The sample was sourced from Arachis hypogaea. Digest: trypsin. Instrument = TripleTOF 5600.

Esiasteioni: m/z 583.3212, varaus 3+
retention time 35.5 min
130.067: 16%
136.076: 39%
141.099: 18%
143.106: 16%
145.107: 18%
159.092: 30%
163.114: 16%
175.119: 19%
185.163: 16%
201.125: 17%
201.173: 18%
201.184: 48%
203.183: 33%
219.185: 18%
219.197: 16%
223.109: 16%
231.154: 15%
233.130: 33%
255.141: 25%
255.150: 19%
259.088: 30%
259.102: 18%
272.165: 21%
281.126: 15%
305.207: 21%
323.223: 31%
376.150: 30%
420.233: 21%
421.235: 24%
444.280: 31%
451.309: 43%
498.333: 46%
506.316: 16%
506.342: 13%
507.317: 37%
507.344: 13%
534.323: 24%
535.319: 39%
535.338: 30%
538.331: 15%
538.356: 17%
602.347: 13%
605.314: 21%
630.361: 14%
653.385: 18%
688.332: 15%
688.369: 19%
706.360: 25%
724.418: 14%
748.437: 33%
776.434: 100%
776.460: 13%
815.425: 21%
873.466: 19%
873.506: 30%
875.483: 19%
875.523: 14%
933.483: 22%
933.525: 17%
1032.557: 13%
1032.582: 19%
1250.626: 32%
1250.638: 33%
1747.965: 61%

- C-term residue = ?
  That is arginine (R).

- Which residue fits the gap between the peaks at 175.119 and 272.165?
  A difference of 97.046 is observed; it matches proline (P), residue mass 97.053.

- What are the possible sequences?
  (itraq8)-RWEVPYDLLPR (almost certain, 99%)

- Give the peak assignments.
  776.434 -> b3, 1747.965 -> p, 498.333 -> y4, 136.076 -> imm. Y, 748.437 -> a3, 1250.638 -> b7, 159.092 -> imm. W, 376.150 -> PYD internal, 255.141 -> y2-NH3, 272.165 -> y2, 305.207 -> cleaved tag, 873.466 -> y7, 175.119 -> y1, 231.154 -> b1++, 630.361 -> b2-NH3, 875.523 -> b4

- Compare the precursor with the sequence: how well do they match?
  The expected m/z is 583.3314, making the error -17.5 ppm.

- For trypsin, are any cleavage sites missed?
  Total missed: 1 (after R1).

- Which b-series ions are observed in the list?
  b1, b3, b4 and b7.

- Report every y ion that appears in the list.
  y1, y2, y4 and y7.